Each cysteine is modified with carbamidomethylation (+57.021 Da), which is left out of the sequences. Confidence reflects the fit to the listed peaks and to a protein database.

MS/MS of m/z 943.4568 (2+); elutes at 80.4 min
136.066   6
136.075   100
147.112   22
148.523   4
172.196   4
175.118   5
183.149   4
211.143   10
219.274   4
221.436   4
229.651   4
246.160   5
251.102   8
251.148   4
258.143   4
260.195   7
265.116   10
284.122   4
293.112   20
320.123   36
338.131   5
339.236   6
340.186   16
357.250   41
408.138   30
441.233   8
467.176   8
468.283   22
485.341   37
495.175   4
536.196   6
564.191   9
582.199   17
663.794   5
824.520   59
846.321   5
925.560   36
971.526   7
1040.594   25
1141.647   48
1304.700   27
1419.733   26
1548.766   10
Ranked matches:
1) SSYEDYTDTPLEKPLK | 0.99
Modifications: none; Molecular formula: C84H128N18O31; Error: -0.1 ppm; Intensity explained: 91%; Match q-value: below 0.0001; Protein match: Bromodomain-containing protein 9 (Brd9, Q3UQU0); Position in protein: 14-29; Precursor neutral mass: 1884.899 Da; Order not shown by the fragments: S1-Y3, P10-E12
What each peak is: 136.075 [immonium Y], 824.520 [y7], 1141.647 [y10], 357.250 [y3], 485.341 [y4], 320.123 [b3-H2O], 925.560 [y8], 408.138 [internal YED], 1304.700 [y11], 1419.733 [y12], 1040.594 [y9], 468.283 [internal PLEK], 147.112 [y1], 293.112 [internal YE], 582.199 [b5], 340.186 [internal PLE], 1548.766 [y13], 211.143 [internal PL], 265.116 [internal YT], 564.191 [b5-H2O], 441.233 [internal TPLE], 251.102 [internal SY], 467.176 [b4], 260.195 [y2], 339.236 [y3-H2O], 338.131 [b3], 846.321 [b7], 258.143 [internal EK], 183.149 [internal PL-CO]

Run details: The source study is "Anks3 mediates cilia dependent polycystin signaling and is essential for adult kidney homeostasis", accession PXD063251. The sample material stems from Mus musculus. Proteolytic enzyme: trypsin. Mass spectrometer used: Q Exactive Plus.